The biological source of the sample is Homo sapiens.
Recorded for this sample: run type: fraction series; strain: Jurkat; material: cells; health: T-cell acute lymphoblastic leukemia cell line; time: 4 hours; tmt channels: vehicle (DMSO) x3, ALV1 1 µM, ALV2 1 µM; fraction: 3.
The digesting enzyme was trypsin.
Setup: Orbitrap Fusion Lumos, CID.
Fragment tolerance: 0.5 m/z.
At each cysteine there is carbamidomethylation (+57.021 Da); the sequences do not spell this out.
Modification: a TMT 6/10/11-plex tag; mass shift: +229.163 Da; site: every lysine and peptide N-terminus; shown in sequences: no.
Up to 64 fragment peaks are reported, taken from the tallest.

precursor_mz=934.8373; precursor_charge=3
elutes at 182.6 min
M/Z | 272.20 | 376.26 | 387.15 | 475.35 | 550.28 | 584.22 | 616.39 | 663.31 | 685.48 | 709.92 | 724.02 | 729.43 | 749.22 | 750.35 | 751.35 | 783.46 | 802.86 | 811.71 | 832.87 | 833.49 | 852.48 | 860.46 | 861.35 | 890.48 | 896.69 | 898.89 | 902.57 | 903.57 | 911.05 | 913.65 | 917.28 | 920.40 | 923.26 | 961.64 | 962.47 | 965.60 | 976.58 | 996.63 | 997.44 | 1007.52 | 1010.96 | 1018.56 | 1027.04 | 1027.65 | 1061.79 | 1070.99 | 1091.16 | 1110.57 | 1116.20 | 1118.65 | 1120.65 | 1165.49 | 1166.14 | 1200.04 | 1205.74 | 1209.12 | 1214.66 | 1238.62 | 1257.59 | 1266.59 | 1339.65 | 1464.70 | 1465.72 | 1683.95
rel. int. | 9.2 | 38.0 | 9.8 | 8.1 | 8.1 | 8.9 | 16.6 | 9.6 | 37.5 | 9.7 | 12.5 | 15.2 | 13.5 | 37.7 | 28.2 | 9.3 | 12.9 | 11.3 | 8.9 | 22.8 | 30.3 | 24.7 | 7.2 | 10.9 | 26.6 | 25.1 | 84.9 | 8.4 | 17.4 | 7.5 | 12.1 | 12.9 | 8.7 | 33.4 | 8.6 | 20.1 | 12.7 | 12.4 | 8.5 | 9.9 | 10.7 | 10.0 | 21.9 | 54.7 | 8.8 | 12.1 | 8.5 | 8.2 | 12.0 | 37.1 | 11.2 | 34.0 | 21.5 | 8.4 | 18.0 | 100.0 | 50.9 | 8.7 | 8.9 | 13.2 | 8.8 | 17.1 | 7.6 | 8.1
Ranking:
  VLAAGGLGQGGGGGQSSVLSGISLYDPR (highly likely, 90%)
PTMs: only the fixed ones | Chemical formula: C118[13C]4H201N34[15N]O40 | Monoisotopic mass: 2801.4875 Da | Intensity explained: 39% | Organism: Homo sapiens | Precursor neutral mass: 2801.490 Da | Residues whose order the peaks leave open: V1-L7, G8-G11, G12-S16, S17-V18, G21-I22, P27-R28
Peak labels: 272.20 [y2]; 387.15 [y3]; 550.28 [y4]; 663.31 [y5]; 749.22 [b16²⁺]; 750.35 [y6]; 783.46 [b17-H2O²⁺ or a7]; 811.71 [b7]; 898.89 [b19²⁺]; 902.57 [y8-H2O]; 903.57 [y8-H2O isotope]; 920.40 [y8]; 961.64 [b21-H2O²⁺]; 996.63 [b9 or y21²⁺]; 1007.52 [y9]; 1027.04 [b22²⁺]; 1061.79 [b23-H2O²⁺]; 1070.99 [b23²⁺]; 1110.57 [b11]; 1120.65 [y10]; 1209.12 [b25²⁺]; 1266.59 [b26²⁺]